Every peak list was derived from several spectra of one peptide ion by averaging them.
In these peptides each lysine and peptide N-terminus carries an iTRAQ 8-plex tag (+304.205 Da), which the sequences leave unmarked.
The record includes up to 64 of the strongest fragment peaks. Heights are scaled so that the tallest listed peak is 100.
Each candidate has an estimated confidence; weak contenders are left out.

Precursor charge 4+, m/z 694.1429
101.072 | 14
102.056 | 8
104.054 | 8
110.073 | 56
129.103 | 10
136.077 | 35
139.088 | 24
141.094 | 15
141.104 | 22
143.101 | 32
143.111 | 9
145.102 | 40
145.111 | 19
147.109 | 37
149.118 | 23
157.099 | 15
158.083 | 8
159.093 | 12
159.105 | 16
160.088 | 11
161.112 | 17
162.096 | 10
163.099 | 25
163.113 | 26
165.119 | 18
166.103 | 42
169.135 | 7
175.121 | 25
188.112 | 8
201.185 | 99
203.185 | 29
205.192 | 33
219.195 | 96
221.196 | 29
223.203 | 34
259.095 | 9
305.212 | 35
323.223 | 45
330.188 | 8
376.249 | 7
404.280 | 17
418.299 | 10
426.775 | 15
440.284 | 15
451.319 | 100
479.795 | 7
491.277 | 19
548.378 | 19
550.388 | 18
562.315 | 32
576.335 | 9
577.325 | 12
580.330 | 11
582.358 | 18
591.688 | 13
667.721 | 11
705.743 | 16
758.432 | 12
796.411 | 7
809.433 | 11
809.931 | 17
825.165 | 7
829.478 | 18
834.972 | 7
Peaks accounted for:
451.319	y1+
305.212	intact tag
136.077	Imm-Y
562.315	b3+
491.277	b2+
550.388	y2+
829.478	b6+
705.743	y14+++
758.432	b5+
834.972	y10++
376.249	b1+
Putative peptide: ADAPVALYGNDKDVDAVK
Match confidence: 99%
Bonds covered: 9 of 17 | Order not shown by the fragments: L7-Y8, G9-A16

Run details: The sample derives from Escherichia coli. MS/MS fragmentation: HCD.